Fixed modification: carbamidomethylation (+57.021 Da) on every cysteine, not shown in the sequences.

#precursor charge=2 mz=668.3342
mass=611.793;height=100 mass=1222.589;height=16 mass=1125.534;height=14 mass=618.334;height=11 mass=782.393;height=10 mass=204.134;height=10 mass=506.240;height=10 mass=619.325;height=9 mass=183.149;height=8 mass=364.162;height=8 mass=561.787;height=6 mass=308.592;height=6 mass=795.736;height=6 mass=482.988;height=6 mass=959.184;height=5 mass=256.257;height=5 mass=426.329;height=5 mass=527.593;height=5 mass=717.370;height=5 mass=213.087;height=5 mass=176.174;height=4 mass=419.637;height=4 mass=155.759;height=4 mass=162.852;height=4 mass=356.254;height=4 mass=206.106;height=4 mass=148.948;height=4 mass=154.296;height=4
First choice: IPDK[+100.0160]YLAACGK
Reliability: 0.99
PTMs: succinylation on K4 | Molecular formula: C59H94N14O19S | Explained intensity: 67% | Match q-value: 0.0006 | Taxon: Saccharomyces cerevisiae | Order not shown by the fragments: D3-K4, G10-K11
Peak labels: 183.149 a2, 204.134 y2, 213.087 internal-PD, 364.162 y3, 506.240 y5, 611.793 y10++, 619.325 y6, 782.393 y7, 1125.534 y9, 1222.589 y10

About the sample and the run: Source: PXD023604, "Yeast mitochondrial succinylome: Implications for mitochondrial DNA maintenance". The biological material was derived from Saccharomyces cerevisiae. The sample: material: mitochondria (mitoplasts); genotype: wild type; extract: anti-succinyllysine enrichment. Digestion: trypsin. The mass spectrometer used was LTQ Orbitrap Elite, with HCD as the fragmentation method.